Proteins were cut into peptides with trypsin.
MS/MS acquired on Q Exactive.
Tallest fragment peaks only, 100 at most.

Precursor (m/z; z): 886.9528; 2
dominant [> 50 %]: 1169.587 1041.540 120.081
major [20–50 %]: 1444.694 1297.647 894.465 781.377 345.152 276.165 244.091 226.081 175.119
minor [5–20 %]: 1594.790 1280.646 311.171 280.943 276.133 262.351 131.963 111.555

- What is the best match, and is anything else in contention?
  AGLSFQQFINEYVTR
Certainty: secure
Competing matches: none in contention

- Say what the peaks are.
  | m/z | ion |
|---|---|
| 1169.59 | y9 |
| 120.08 | imm. F |
| 1041.54 | y8 |
| 1297.65 | y10 |
| 781.38 | y6 |
| 894.47 | y7 |
| 175.12 | y1 |
| 226.08 | int NE-H2O |
| 244.09 | int NE |
| 276.17 | y2 |
| 1444.69 | y11 |
| 276.13 | int FQ |
| 311.17 | b4-H2O |

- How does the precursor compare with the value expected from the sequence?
  We calculate m/z 886.9519, so the error is +1.0 ppm.

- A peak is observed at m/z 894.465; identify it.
  That's y7 at m/z 894.465, in other words the last 7 residues (INEYVTR), charge 1+.

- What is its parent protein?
  DNA helicase IV (helD, O32215), residues 337 to 351.